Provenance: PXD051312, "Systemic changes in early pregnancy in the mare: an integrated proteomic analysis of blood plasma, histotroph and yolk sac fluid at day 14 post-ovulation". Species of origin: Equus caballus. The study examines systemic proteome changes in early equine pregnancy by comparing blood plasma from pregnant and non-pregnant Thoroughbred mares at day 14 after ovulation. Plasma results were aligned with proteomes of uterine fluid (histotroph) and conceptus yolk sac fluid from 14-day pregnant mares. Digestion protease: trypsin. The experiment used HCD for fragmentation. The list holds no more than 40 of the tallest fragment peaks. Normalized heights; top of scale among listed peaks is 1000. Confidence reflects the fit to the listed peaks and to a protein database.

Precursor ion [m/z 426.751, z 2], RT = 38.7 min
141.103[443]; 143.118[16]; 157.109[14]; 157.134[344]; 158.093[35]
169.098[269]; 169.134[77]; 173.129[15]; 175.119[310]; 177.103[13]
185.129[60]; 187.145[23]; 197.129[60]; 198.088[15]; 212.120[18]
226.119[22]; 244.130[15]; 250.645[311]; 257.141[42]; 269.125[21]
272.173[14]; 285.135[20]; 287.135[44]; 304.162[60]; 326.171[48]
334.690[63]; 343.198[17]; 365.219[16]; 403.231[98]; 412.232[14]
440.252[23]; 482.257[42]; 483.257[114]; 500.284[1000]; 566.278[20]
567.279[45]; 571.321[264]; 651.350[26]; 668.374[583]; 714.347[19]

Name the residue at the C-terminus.
R (arginine).

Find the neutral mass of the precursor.
The value is 851.487 Da, the product of (m/z − 1.00728) and 2.

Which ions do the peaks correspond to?
- y4, 500.284
- y6, 668.374
- internal-PA-28, 141.103
- a2, 157.134
- y4^2, 250.645
- y1, 175.119
- internal-PA, 169.098
- y5, 571.321
- y4-17, 483.257
- y3, 403.231
- internal-PV-28, 169.134
- y6^2, 334.690
- b2, 185.129
- internal-PV, 197.129
- y2, 304.162
- internal-PVE, 326.171
- y2-17, 287.135
- y1-17, 158.093
- y6-17, 651.350
- internal-PAPV, 365.219
- y1-18, 157.109

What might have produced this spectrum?
ALPAPVER [very high]

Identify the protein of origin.
Immunoglobulin heavy constant mu (IGHM, H9GZQ9), residues 334 to 341.

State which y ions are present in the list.
y1, y2, y3, y4, y5 and y6.